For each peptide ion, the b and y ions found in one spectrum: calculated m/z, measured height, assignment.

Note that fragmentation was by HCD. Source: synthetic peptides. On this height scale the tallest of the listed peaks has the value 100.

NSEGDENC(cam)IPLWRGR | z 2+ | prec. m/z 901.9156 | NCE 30
175.119 (10.0%) (y1)
202.082 (4.0%) (b2)
232.140 (12.0%) (y2)
331.125 (3.0%) (b3)
388.242 (4.0%) (y3)
586.311 (28.0%) (y9^2)
632.216 (3.0%) (b6)
650.833 (100.0%) (y10^2)
736.857 (35.0%) (y12^2)
746.259 (2.0%) (b7)
784.458 (18.0%) (y6)
801.378 (7.0%) (y13^2)
844.894 (9.0%) (y14^2)
906.289 (4.0%) (b8)
1019.373 (4.0%) (b9)

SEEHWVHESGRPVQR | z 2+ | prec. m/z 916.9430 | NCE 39
175.119 (41.0%) (y1)
217.082 (12.0%) (b2)
303.178 (7.0%) (y2)
346.124 (4.0%) (b3)
400.230 (2.0%) (y7^2)
402.246 (3.0%) (y3)
483.183 (100.0%) (b4)
499.299 (50.0%) (y4)
533.281 (5.0%) (y9^2)
582.815 (8.0%) (y10^2)
669.263 (51.0%) (b5)
675.855 (12.0%) (y11^2)
712.421 (2.0%) (y6)
744.384 (22.0%) (y12^2)
768.331 (26.0%) (b6)
799.453 (10.0%) (y7)
808.906 (11.0%) (y13^2)
905.390 (9.0%) (b7)
928.496 (6.0%) (y8)
1034.433 (6.0%) (b8)
1065.555 (15.0%) (y9)
1121.465 (2.0%) (b9)
1164.623 (9.0%) (y10)
1350.703 (4.0%) (y11)

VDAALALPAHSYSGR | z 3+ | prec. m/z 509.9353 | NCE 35
175.119 (5.0%) (y1)
215.103 (77.0%) (b2)
232.140 (2.0%) (y2)
286.140 (42.0%) (b3)
319.172 (4.0%) (y3)
353.667 (47.0%) (y6^2)
357.177 (8.0%) (b4)
389.186 (12.0%) (y7^2)
437.712 (100.0%) (y8^2)
482.236 (7.0%) (y4)
494.254 (18.0%) (y9^2)
529.773 (7.0%) (y10^2)
569.268 (21.0%) (y5)
586.315 (5.0%) (y11^2)
621.833 (2.0%) (y12^2)
706.327 (12.0%) (y6)
777.364 (9.0%) (y7)
874.417 (75.0%) (y8)
987.501 (8.0%) (y9)
1058.538 (9.0%) (y10)
1171.622 (1.0%) (y11)

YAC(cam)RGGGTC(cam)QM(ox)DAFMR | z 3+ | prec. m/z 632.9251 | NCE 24
175.119 (15.4%) (y1)
235.108 (25.0%) (b2)
306.159 (13.5%) (y2)
393.667 (13.5%) (y6^2)
453.228 (51.9%) (y3)
457.697 (44.2%) (y7^2)
492.195 (13.5%) (b9^2)
524.265 (51.9%) (y4)
537.712 (50.0%) (y8^2)
556.224 (42.3%) (b10^2)
629.742 (46.1%) (b11^2)
639.292 (100.0%) (y5)
687.255 (30.8%) (b12^2)
722.304 (30.8%) (b7)
722.774 (11.5%) (b13^2)
786.327 (75.0%) (y6)
823.352 (51.9%) (b8)
831.834 (96.1%) (y14^2)
867.352 (63.5%) (y15^2)
914.386 (50.0%) (y7)
983.382 (36.5%) (b9)
1074.417 (9.6%) (y8)

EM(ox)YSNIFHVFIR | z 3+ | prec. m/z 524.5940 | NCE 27
175.119 (4.0%) (y1)
277.085 (5.0%) (b2)
288.203 (2.0%) (y2)
336.203 (8.0%) (y5^2)
409.737 (11.0%) (y6^2)
435.271 (10.0%) (y3)
466.279 (10.0%) (y7^2)
523.301 (20.0%) (y8^2)
534.340 (13.0%) (y4)
566.817 (60.0%) (y9^2)
648.348 (100.0%) (y10^2)
671.399 (15.0%) (y5)
721.866 (2.0%) (y11^2)
818.467 (15.0%) (y6)
931.551 (2.0%) (y7)
1045.594 (2.0%) (y8)

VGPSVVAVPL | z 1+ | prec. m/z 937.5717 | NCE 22
440.250 (2.0%) (b5)
539.319 (3.0%) (b6)
610.356 (11.0%) (b7)
709.424 (100.0%) (b8)

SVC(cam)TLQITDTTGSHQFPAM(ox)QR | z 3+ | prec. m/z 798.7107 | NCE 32
175.119 (24.0%) (y1)
187.108 (60.0%) (b2)
303.178 (11.0%) (y2)
347.138 (35.0%) (b3)
448.186 (19.0%) (b4)
515.748 (12.0%) (y8^2)
521.250 (6.0%) (y4)
561.270 (7.0%) (b5)
587.775 (9.0%) (y10^2)
618.303 (100.0%) (y5)
638.299 (10.0%) (y11^2)
688.822 (45.0%) (y12^2)
689.329 (27.0%) (b6)
746.336 (14.0%) (y13^2)
765.371 (80.0%) (y6)
796.860 (93.0%) (y14^2)
853.402 (66.0%) (y15^2)
893.430 (46.0%) (y7)
917.431 (40.0%) (y16^2)
973.973 (27.0%) (y17^2)
1024.497 (22.0%) (y18^2)
1030.489 (25.0%) (y8)
1104.512 (14.0%) (y19^2)
1174.542 (24.0%) (y10)
1275.590 (17.0%) (y11)
1376.638 (15.0%) (y12)
1491.665 (7.0%) (y13)
1592.712 (16.0%) (y14)

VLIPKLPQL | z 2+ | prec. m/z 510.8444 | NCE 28
132.102 (4.0%) (y1)
213.160 (85.0%) (b2)
260.160 (1.0%) (y2)
326.244 (8.0%) (b3)
348.226 (11.0%) (y6^2)
357.213 (37.0%) (y3)
404.768 (8.0%) (y7^2)
470.297 (7.0%) (y4)
598.392 (3.0%) (y5)
664.476 (3.0%) (b6)
695.445 (100.0%) (y6)
808.529 (29.0%) (y7)
889.587 (2.0%) (b8)
921.613 (2.0%) (y8)

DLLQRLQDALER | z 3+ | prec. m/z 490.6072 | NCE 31
175.119 (5.0%) (y1)
229.118 (15.0%) (b2)
304.162 (1.0%) (y2)
342.202 (1.0%) (b3)
417.246 (3.0%) (y3)
488.283 (10.0%) (y4)
500.780 (10.0%) (y8^2)
564.810 (50.0%) (y9^2)
603.310 (7.0%) (y5)
621.352 (100.0%) (y10^2)
626.362 (2.0%) (b5)
731.368 (2.0%) (y6)
844.452 (2.0%) (y7)

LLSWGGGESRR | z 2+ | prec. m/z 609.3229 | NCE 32
175.119 (46.0%) (y1)
227.175 (51.0%) (b2)
314.207 (25.0%) (b3)
331.172 (3.0%) (y6^2)
331.220 (2.0%) (y2)
359.683 (8.0%) (y7^2)
418.252 (24.0%) (y3)
452.723 (31.0%) (y8^2)
496.239 (100.0%) (y9^2)
552.781 (39.0%) (y10^2)
604.316 (4.0%) (y5)
661.338 (7.0%) (y6)
718.359 (34.0%) (y7)
800.394 (4.0%) (b8)
887.426 (18.0%) (b9)
904.438 (11.0%) (y8)
991.470 (31.0%) (y9)
1043.527 (15.0%) (b10)

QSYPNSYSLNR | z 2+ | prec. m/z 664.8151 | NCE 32
175.119 (6.0%) (y1)
216.098 (18.0%) (b2)
289.162 (5.0%) (y2)
379.161 (16.0%) (b3)
402.246 (4.0%) (y3)
475.738 (31.0%) (y8^2)
489.278 (19.0%) (y4)
557.270 (9.0%) (y9^2)
652.341 (12.0%) (y5)
739.373 (20.0%) (y6)
853.416 (20.0%) (y7)
950.469 (100.0%) (y8)
1113.532 (16.0%) (y9)
1200.564 (5.0%) (y10)